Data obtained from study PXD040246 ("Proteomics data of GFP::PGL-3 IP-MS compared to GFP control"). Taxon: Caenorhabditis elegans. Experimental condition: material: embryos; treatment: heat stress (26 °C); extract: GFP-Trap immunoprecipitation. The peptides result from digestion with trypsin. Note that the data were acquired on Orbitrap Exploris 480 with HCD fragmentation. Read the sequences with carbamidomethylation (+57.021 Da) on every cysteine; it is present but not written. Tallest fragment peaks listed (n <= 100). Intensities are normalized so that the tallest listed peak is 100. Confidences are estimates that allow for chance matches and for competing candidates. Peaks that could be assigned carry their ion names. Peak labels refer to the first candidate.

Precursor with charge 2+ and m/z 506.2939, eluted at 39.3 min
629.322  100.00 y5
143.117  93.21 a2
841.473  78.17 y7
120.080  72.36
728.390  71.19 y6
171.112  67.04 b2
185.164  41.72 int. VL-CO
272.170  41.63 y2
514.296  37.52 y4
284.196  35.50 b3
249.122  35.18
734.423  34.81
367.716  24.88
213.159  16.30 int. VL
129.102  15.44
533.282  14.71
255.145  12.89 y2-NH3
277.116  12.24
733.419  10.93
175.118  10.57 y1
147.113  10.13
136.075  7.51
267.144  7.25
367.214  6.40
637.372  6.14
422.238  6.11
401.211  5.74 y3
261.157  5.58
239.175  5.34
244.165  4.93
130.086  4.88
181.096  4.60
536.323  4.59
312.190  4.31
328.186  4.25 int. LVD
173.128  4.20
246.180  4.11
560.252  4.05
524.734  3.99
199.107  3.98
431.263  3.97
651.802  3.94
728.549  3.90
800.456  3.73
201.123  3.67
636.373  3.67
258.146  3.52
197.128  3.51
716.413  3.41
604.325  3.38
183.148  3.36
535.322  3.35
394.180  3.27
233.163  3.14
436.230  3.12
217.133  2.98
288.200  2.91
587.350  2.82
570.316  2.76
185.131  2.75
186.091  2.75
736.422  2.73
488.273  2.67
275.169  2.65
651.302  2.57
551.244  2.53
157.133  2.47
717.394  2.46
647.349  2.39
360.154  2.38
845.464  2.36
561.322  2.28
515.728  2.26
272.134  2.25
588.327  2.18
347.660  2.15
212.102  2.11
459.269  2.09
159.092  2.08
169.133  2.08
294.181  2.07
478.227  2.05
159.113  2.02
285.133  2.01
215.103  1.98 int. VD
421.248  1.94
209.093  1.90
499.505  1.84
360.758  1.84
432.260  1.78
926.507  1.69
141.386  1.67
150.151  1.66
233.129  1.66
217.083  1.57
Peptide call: AVLVDLEPR
Confidence: confident, 99%
Chemical formula: C45H78N12O14
Calculated mass: 1010.5760 Da
Error: -2.8 ppm
Bond coverage: 7 of 8
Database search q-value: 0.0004
Protein's organism: Caenorhabditis elegans
Precursor neutral mass: 1010.573 Da
Stretches of unproven order: A1-V2